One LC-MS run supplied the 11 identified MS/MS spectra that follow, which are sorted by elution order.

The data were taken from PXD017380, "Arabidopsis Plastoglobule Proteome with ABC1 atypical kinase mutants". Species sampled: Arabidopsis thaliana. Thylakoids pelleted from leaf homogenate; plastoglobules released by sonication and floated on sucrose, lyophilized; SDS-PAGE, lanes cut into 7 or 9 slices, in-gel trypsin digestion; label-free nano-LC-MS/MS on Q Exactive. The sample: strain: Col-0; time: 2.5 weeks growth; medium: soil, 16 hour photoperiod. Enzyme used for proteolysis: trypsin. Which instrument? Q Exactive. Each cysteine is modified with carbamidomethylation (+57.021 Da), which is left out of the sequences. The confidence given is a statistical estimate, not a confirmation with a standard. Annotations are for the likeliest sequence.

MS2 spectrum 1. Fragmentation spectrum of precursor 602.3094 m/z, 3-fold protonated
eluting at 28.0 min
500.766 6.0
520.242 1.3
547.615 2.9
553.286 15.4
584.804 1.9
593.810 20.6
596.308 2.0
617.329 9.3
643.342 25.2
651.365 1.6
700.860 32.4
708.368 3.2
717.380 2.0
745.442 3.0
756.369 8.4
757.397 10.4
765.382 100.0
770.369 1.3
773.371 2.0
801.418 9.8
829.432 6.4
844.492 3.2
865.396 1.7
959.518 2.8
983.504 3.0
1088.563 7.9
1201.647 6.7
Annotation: y15++ = 765.382, y14++ = 700.860, y13++ = 643.342, y12++ = 593.810, y16+++ = 553.286, y9 = 757.397, y15-H2O++ = 756.369, y16++ = 829.432, y11++ = 500.766, y11-NH3 = 983.504, precursor-H2O+++ = 596.308, y12-H2O++ = 584.804, b4 = 520.242
Top candidate: FKEDVWSRPGGGGGISR
Probability: 0.90
Also possible: -
Modified residues: none
Elemental formula: C79H121N25O24
Neutral mass: 1803.906 Da

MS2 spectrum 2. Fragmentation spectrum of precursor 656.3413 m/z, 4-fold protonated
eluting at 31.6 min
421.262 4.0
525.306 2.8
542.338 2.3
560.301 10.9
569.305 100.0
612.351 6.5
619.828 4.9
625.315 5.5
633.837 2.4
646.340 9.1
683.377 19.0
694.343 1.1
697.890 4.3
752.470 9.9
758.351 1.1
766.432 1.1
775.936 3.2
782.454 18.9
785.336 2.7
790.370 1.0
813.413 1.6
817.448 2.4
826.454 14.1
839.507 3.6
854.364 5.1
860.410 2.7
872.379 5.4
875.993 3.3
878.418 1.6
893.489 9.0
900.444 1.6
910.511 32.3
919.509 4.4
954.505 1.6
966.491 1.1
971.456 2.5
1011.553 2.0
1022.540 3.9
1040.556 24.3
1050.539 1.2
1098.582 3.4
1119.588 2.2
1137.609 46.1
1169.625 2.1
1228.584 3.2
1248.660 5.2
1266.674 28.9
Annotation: y19-H2O++ = 910.511, y13 = 1266.674, y17++ = 826.454, y7 = 752.470, b6 = 625.315, b8 = 872.379, y13-H2O = 1248.660, b8-H2O = 854.364, y19++ = 919.509, y14++ = 697.890, b4 = 421.262, y8 = 839.507, y11 = 1098.582, y18++ = 875.993, y16++ = 775.936, b12 = 1228.584, y5-NH3 = 525.306, b7 = 785.336, b9 = 971.456, y13++ = 633.837, y17-H2O++ = 817.448, y5 = 542.338, y12 = 1169.625, y10 = 1011.553, b21+++ = 694.343
Top candidate: HGLIM(+15.99)GCSVTGVKPASGDSPLQLGPK
Probability: 0.99
Also possible: -
Modified residues: oxidation on M5
Elemental formula: C112H188N32O36S2
Neutral mass: 2621.336 Da

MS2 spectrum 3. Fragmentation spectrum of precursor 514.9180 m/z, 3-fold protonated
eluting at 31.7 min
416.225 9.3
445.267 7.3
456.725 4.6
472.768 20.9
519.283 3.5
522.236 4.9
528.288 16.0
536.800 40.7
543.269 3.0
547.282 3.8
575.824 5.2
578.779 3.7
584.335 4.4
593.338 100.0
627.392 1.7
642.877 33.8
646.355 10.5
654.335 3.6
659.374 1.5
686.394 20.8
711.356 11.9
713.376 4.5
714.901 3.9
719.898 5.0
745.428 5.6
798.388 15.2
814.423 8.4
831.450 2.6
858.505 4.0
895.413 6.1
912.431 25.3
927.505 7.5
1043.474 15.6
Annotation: y8 = 912.431, y9 = 1043.474, y7 = 798.388, y6 = 711.356, y8-NH3 = 895.413, y9++ = 522.236, y10++ = 578.779, y5 = 654.335
Top candidate: GLSELMNSGNDIHR
Probability: 0.90
Also possible: -
Modified residues: none
Elemental formula: C62H103N21O23S
Neutral mass: 1541.732 Da

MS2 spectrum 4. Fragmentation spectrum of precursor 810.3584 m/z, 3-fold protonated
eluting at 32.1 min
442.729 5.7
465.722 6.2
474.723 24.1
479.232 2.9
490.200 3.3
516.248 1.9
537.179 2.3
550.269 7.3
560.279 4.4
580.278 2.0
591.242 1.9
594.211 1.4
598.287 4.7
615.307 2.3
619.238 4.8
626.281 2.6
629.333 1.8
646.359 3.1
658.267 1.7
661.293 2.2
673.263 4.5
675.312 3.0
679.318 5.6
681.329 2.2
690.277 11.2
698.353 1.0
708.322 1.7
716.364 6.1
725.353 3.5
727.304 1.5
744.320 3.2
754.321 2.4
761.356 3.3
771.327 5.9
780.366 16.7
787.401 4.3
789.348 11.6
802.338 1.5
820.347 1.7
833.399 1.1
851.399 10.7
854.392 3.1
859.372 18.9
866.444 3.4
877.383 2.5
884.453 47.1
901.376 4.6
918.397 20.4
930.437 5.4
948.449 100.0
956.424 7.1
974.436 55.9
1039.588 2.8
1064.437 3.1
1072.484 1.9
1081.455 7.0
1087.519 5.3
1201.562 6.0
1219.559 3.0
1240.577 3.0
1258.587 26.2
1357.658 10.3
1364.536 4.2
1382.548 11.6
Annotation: y9 = 948.449, y9-CH4SO = 884.453, y9++ = 474.723, b8 = 918.397, y7 = 780.366, b7 = 789.348, b12 = 1382.548, b6 = 690.277, y8 = 851.399, y5 = 550.269, b9 = 1081.455, y9-H2O++ = 465.722, y7-CH4SO = 716.364, y12-H2O = 1201.562, b7-H2O = 771.327, y9-CH4SO++ = 442.729, y6 = 679.318, y9-H2O = 930.437, y11-NH3 = 1087.519, b5 = 619.238, PATEAQ internal = 598.287, b8-NH3 = 901.376, y8-CH4SO = 787.401, b12-H2O = 1364.536, b7-CH4SO = 725.353, a7 = 761.356, b4 = 490.200, b9-NH3 = 1064.437, b8-CH4SO = 854.392, y12 = 1219.559, y4 = 479.232, b6-CH4SO = 626.281, y6-H2O = 661.293, y8-H2O = 833.399
Top candidate: M(+15.99)LNDEAVEYEDGVPATEAQM(+15.99)GK
Probability: 0.99
Also possible: -
Modified residues: oxidation on M1 and oxidation on M20
Elemental formula: C100H157N25O41S2
Neutral mass: 2428.053 Da

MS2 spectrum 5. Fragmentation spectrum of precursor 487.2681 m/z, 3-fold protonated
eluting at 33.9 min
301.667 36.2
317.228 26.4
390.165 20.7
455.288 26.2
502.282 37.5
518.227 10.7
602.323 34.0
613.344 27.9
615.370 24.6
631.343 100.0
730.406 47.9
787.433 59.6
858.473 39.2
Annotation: y6 = 631.343, y8 = 787.433, y7 = 730.406, y9 = 858.473, b5 = 602.323, b4 = 455.288
Top candidate: IVLEM(+15.99)AGVENALGK
Probability: 0.90
Also possible: -
Modified residues: oxidation on M5
Elemental formula: C63H110N16O21S
Neutral mass: 1458.782 Da

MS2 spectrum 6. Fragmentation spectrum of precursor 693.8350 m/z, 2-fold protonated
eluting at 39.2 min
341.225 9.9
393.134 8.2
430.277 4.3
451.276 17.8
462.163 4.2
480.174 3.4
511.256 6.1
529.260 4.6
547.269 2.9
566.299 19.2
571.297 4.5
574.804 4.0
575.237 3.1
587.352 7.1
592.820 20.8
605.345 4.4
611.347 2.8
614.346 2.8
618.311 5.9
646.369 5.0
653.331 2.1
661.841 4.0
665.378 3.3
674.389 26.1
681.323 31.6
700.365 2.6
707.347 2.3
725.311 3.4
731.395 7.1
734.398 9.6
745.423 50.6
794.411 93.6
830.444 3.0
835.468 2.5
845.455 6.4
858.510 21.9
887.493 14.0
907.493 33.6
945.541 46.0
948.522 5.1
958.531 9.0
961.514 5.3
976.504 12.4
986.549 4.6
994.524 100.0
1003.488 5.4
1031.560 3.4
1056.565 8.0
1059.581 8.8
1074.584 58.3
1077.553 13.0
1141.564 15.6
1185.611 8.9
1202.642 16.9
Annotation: y8 = 994.524, y6 = 794.411, y7 = 907.493, y5 = 681.323, y4 = 566.299, y9 = 1141.564, y8-H2O = 976.504, b5-H2O = 462.163, precursor-CH4SO++ = 661.841, b5 = 480.174
Top candidate: SSAM(+15.99)SIIDDYLR
Probability: 0.99
Also possible: -
Modified residues: oxidation on M4
Elemental formula: C58H95N15O22S
Neutral mass: 1385.655 Da

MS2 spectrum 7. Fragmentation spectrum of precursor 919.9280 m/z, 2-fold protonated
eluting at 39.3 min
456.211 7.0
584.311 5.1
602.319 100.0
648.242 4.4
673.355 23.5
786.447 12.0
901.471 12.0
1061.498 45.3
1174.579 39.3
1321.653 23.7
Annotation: y6 = 602.319, y10 = 1061.498, y11 = 1174.579, y12 = 1321.653, y7 = 673.355, y9 = 901.471, y8 = 786.447, PGSDV internal = 456.211, y6-H2O = 584.311, b6-NH3 = 648.242
Top candidate: GVCSNFLCDLAPGSDVK
Probability: 0.90
Also possible: -
Modified residues: only the fixed ones
Elemental formula: C77H123N21O27S2
Neutral mass: 1837.841 Da

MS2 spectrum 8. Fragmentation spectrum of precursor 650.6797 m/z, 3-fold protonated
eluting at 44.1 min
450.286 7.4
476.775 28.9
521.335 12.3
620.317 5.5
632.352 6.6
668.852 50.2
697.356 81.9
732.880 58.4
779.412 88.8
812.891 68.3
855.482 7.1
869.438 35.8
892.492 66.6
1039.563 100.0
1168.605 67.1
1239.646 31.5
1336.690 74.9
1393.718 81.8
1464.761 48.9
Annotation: y8 = 1039.563, y6 = 779.412, y12++ = 697.356, y12 = 1393.718, y11 = 1336.690, y14++ = 812.891, y9 = 1168.605, y7 = 892.492, y13++ = 732.880, y11++ = 668.852, y13 = 1464.761, y15++ = 869.438, y10 = 1239.646, y3 = 450.286, y5-H2O = 632.352, y10++ = 620.317
Top candidate: LVICAGPAEFIEEAFKR
Probability: 0.99
Also possible: -
Modified residues: only the fixed ones
Elemental formula: C89H140N22O25S
Neutral mass: 1949.017 Da

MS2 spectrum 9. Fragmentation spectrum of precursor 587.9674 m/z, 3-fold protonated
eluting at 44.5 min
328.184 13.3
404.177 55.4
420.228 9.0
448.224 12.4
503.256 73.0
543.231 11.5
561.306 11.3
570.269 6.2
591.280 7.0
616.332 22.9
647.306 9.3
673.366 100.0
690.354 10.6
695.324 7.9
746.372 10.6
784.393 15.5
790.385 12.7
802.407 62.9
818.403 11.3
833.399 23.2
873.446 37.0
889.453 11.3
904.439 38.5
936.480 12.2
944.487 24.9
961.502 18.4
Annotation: y7 = 673.366, y5 = 503.256, y8 = 802.407, y9 = 873.446, y10 = 944.487, y6 = 616.332, y8-H2O = 784.393, y7-H2O++ = 328.184, b4 = 448.224, b5 = 561.306, b7 = 818.403, b8 = 889.453, b6 = 690.354, a4 = 420.228
Top candidate: VSNFLEQAAEGLVDGGR
Probability: 0.99
Also possible: -
Modified residues: none
Elemental formula: C75H120N22O27
Neutral mass: 1760.880 Da

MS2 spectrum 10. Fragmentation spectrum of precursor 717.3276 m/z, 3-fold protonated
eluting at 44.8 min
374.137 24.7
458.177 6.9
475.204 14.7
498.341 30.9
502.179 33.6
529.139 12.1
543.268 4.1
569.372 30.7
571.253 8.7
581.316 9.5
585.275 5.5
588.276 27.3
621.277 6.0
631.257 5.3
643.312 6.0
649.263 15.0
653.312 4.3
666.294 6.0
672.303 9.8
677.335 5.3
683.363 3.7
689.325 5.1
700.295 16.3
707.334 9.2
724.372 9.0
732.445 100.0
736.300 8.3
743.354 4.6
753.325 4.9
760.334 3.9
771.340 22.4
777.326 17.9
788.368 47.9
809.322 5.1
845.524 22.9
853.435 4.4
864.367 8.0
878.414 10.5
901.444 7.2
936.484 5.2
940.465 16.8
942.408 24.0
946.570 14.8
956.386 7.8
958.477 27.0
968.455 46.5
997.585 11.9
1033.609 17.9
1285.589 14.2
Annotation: b8 = 788.368, b6 = 588.276, b10 = 958.477, y7 = 942.408, b8-NH3 = 771.340, PEM(+15.99)QFQ internal = 777.326, b10-H2O = 940.465, b7-NH3 = 700.295, b5 = 475.204, y7-CH4SO = 878.414, b8-CH4SO = 724.372, b6-NH3 = 571.253, b9 = 901.444, b5-NH3 = 458.177
Top candidate: AM(+15.99)AANLEALGYSPEM(+15.99)QFQF
Probability: 0.90
Also possible: -
Modified residues: oxidation on M2 and oxidation on M15
Elemental formula: C95H140N22O31S2
Neutral mass: 2148.961 Da

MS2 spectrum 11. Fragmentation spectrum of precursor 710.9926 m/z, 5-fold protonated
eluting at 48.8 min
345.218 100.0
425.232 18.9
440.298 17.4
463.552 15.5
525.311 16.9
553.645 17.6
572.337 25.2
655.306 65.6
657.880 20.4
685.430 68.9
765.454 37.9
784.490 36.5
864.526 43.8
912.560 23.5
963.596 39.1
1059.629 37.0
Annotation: y3 = 345.218, y6 = 685.430, b9 = 864.526, b10 = 963.596, b8 = 765.454, y9 = 1059.629, y8 = 912.560
Top candidate: VGLVAPIDVVVQPGNTGLDPSQTSFFQVLNIPTK
Probability: 0.90
Also possible: -
Modified residues: none
Elemental formula: C162H260N40O49
Neutral mass: 3549.927 Da